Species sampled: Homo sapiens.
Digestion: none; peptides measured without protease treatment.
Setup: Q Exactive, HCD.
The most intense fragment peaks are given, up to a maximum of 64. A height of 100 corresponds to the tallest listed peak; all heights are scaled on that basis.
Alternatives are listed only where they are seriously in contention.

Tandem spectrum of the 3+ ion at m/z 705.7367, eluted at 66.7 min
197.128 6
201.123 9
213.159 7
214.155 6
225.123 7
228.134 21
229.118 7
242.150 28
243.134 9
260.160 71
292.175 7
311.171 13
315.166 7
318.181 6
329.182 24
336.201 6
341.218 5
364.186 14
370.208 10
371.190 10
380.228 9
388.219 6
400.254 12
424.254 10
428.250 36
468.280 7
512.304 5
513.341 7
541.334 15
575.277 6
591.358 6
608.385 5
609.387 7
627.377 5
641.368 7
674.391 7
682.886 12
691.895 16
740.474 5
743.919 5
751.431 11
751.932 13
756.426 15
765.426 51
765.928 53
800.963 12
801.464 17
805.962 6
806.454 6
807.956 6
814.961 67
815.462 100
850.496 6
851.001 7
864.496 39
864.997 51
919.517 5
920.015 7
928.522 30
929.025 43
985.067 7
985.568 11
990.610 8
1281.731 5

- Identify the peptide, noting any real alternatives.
  * LQKKEIHLYQTFVVQLQ	99%

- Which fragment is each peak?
  m/z 214.16: a2
m/z 225.12: b2-17
m/z 228.13: VQ internal
m/z 242.15: b2
m/z 243.13: y2-17
m/z 260.16: y2
m/z 341.22: VQL internal
m/z 370.21: y3-18
m/z 371.19: y3-17
m/z 388.22: y3
m/z 627.38: b5
m/z 641.37: b10^2
m/z 682.89: b11-18^2
m/z 691.90: b11^2
m/z 756.43: b12-18^2
m/z 765.43: b12^2
m/z 765.93: b12^2 13C
m/z 805.96: b13-18^2
m/z 806.45: b13-17^2
m/z 814.96: b13^2
m/z 815.46: b13^2 13C
m/z 864.50: b14^2
m/z 865.00: b14^2 13C
m/z 919.52: b15-18^2
m/z 920.02: b15-17^2
m/z 928.52: b15^2
m/z 929.03: y15-17^2
m/z 985.07: b16^2
m/z 985.57: b16^2 13C
m/z 990.61: b8
m/z 1281.73: b10

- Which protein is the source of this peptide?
  Cytokine receptor common subunit gamma (IL2RG, P31785), residues 117 to 133.

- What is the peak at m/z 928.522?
  That peak, m/z 928.522, is b15^2: the first 15 residues (LQKKEIHLYQTFVVQ), charge 2+.

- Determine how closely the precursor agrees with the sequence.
  Calculated m/z: 705.7369; error: -0.3 ppm.